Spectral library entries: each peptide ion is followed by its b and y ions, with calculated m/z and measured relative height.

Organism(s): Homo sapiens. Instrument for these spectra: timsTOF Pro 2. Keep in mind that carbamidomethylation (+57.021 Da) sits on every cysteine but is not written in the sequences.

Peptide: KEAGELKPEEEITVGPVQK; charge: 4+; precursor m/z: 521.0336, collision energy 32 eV
- 329.182 999 "b3+"
- 491.764 945 "b9++"
- 756.425 856 "b7+"
- 236.150 803 "y4++"
- 374.240 776 "y3+"
- 628.330 731 "b6+"
- 620.806 678 "b11++"
- 982.520 669 "b9+"
- 528.314 624 "y5+"
- 550.303 598 "y10++"
- 728.430 562 "y7+"
- 515.246 526 "b5+"
- 627.382 508 "y6+"
- 854.444 482 "b16++"
- 471.293 357 "y4+"
- 1099.599 285 "y10+"
- 421.261 80 "y8++"

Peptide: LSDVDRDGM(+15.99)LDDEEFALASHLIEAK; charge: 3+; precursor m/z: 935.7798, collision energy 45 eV
- 1294.595 999 "b23++"
- 868.489 781 "y8+"
- 710.420 741 "y6+"
- 434.748 709 "y8++"
- 1230.073 701 "b22++"
- 1138.547 677 "y20++"
- 786.899 644 "y14++"
- 1173.531 637 "b21++"
- 1330.113 628 "b24++"
- 347.193 612 "y3+"
- 460.277 596 "y4+"
- 1048.460 596 "b19++"
- 686.347 548 "b6+"
- 573.361 540 "y5+"
- 797.452 540 "y7+"
- 803.831 540 "b14++"
- 739.309 500 "b13++"
- 969.425 491 "b17++"
- 981.573 483 "y9+"
- 974.472 475 "y17++"
- 1052.610 451 "y10+"
- 1328.721 451 "y12+"
- 801.374 443 "b7+"
- 1005.431 427 "b9+"
- 674.788 419 "b12++"
- 600.343 403 "y11++"
- 1477.611 403 "b13+"
- 877.365 362 "b15++"
- 415.219 338 "b4+"
- 1199.678 322 "y11+"
- 1233.542 290 "b11+"
- 912.883 266 "b16++"
- 858.395 169 "b8+"
- 1118.515 169 "b10+"

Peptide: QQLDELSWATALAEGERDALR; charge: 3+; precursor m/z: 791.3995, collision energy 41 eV
- 600.820 999 "y11++"
- 408.720 894 "y7++"
- 257.124 844 "b2+"
- 879.960 753 "y16++"
- 1001.995 739 "y18++"
- 823.418 703 "y15++"
- 370.208 668 "b3+"
- 944.482 577 "y17++"
- 1356.679 549 "b12+"
- 565.302 528 "y10++"
- 651.344 506 "y12++"
- 814.394 492 "b7+"
- 779.902 429 "y14++"
- 1071.510 429 "b9+"
- 359.240 415 "y3+"
- 1058.537 408 "y19++"
- 1122.566 380 "y20++"
- 945.475 295 "y8+"
- 614.278 197 "b5+"
- 686.863 169 "y13++"

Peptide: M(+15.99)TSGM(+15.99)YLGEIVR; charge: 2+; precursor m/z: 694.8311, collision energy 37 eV
- 573.336 999 "y5+"
- 686.420 662 "y6+"
- 1053.540 569 "y9+"
- 387.271 436 "y3+"
- 849.483 418 "y7+"
- 1140.572 174 "y10+"
- 703.243 134 "b6+"
- 1241.620 122 "y11+"

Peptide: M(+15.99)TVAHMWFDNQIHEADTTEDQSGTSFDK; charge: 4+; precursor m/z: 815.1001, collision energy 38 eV
- 741.341 999 "y7+"
- 869.400 729 "y8+"
- 1022.438 668 "b17++"
- 1137.483 587 "b19++"
- 496.240 580 "y4+"
- 984.427 580 "y9+"
- 1072.962 554 "b18++"
- 873.375 493 "b7+"
- 654.309 472 "y6+"
- 971.914 466 "b16++"
- 597.288 446 "y5+"
- 1194.997 412 "b20++"
- 262.140 331 "y2+"
- 409.208 317 "y3+"
- 1113.469 297 "y10+"
- 1490.656 290 "b12+"
- 878.882 270 "b14++"
- 1377.571 182 "b11+"
- 1119.475 155 "y20++"

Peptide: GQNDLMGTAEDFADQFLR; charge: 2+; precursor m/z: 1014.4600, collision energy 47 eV
- 415.157 999 "b4+"
- 1011.489 669 "y8+"
- 749.394 634 "y6+"
- 659.282 530 "b6+"
- 1140.532 513 "y9+"
- 1350.563 443 "b13+"
- 1211.569 426 "y10+"
- 716.303 374 "b7+"
- 678.357 365 "y5+"
- 1369.638 330 "y12+"
- 528.241 295 "b5+"
- 1312.617 295 "y11+"
- 1500.679 243 "y13+"

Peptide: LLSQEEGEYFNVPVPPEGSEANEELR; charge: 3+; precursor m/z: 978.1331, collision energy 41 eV
- 314.207 999 "b3+"
- 664.310 805 "y12++"
- 615.784 556 "y11++"
- 762.370 543 "y14++"
- 1004.464 475 "y9+"
- 1409.658 425 "b12+"
- 571.309 387 "b5+"
- 1310.590 362 "b11+"
- 1523.734 343 "y14+"
- 1327.612 275 "y12+"
- 1426.681 275 "y13+"
- 1605.780 237 "b14+"
- 1133.507 206 "y10+"
- 700.351 144 "b6+"
- 731.368 56 "y6+"

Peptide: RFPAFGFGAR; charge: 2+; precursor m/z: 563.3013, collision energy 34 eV
- 725.373 999 "y7+"
- 951.484 844 "b9+"
- 676.357 772 "b6+"
- 304.177 654 "b2+"
- 822.426 654 "y8+"
- 619.335 545 "b5+"
- 969.494 545 "y9+"
- 654.336 500 "y6+"
- 450.246 490 "y4+"
- 472.267 472 "b4+"
- 880.446 463 "b8+"
- 823.425 427 "b7+"
- 507.267 363 "y5+"

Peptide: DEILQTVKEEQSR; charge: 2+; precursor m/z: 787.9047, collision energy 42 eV
- 776.390 999 "y6+"
- 976.506 675 "y8+"
- 1330.733 461 "y11+"
- 390.210 362 "y3+"
- 1217.648 362 "y10+"
- 358.161 335 "b3+"
- 519.252 335 "y4+"
- 245.077 307 "b2+"
- 700.351 302 "b6+"
- 1056.557 280 "b9+"
- 875.458 258 "y7+"
- 599.304 247 "b5+"
- 799.420 236 "b7+"
- 1104.564 230 "y9+"
- 1185.600 192 "b10+"
- 648.295 132 "y5+"
- 471.245 126 "b4+"
- 1400.690 49 "b12+"

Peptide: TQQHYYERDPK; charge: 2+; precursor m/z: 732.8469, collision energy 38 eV
- 515.294 999 "y4+"
- 358.172 861 "b3+"
- 244.166 850 "y2+"
- 970.463 797 "y7+"
- 807.400 712 "y6+"
- 1107.522 584 "y8+"
- 1221.528 404 "b9+"

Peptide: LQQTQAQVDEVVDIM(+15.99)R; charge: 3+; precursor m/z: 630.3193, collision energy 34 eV
- 748.402 999 "y6+"
- 877.445 976 "y7+"
- 1091.540 868 "y9+"
- 670.352 768 "b6+"
- 550.265 584 "y4+"
- 599.315 561 "b5+"
- 888.433 522 "y15++"
- 1012.506 492 "b9+"
- 798.410 469 "b7+"
- 370.208 438 "b3+"
- 992.472 330 "y8+"
- 649.334 300 "y5+"
- 1141.548 261 "b10+"
- 1219.599 246 "y10+"
- 897.479 223 "b8+"
- 1240.617 154 "b11+"
- 435.238 92 "y3+"

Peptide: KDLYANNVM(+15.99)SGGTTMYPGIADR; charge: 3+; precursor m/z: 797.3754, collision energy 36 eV
- 628.341 999 "y6+"
- 922.445 713 "y8+"
- 1017.456 505 "y19++"
- 357.213 427 "b3+"
- 361.183 427 "y3+"
- 605.282 393 "b11++"
- 591.314 354 "b5+"
- 684.317 354 "b13++"
- 881.892 331 "b16++"
- 633.793 326 "b12++"
- 531.289 320 "y5+"
- 791.405 309 "y7+"
- 930.419 309 "b17++"
- 520.277 303 "b4+"
- 786.363 286 "y15++"
- 1023.493 281 "y9+"
- 1468.674 270 "b14+"
- 314.674 258 "y6++"
- 474.267 202 "y4+"
- 1181.562 191 "y11+"
- 705.357 135 "b6+"

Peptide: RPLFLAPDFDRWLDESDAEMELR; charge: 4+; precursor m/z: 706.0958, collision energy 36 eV
- 627.398 999 "b5+"
- 677.329 664 "y5+"
- 548.286 621 "y4+"
- 698.435 576 "b6+"
- 871.954 492 "b14++"
- 475.716 487 "y8++"
- 1137.545 438 "b19++"
- 863.393 407 "y7+"
- 936.476 392 "b15++"
- 1037.505 369 "b17++"
- 882.896 323 "y14++"
- 514.314 292 "b4+"
- 950.425 292 "y8+"
- 288.203 289 "y2+"
- 1194.494 286 "y10+"
- 748.366 280 "y6+"
- 910.515 280 "b8+"
- 1062.471 280 "y17++"
- 455.761 278 "b8++"
- 757.899 255 "b12++"
- 979.992 243 "b16++"
- 586.809 229 "b10++"
- 825.383 229 "y13++"
- 1079.467 229 "y9+"
- 1073.024 223 "b18++"
- 274.647 220 "y4++"
- 367.245 218 "b3+"
- 254.161 212 "b2+"
- 1097.989 203 "y18++"
- 417.246 192 "y3+"
- 664.859 192 "b11++"
- 956.431 186 "y15++"
- 814.441 177 "b13++"
- 1154.531 166 "y19++"
- 1203.065 152 "b20++"
- 1013.944 123 "y16++"
- 1493.658 112 "y12+"
- 1307.578 74 "y11+"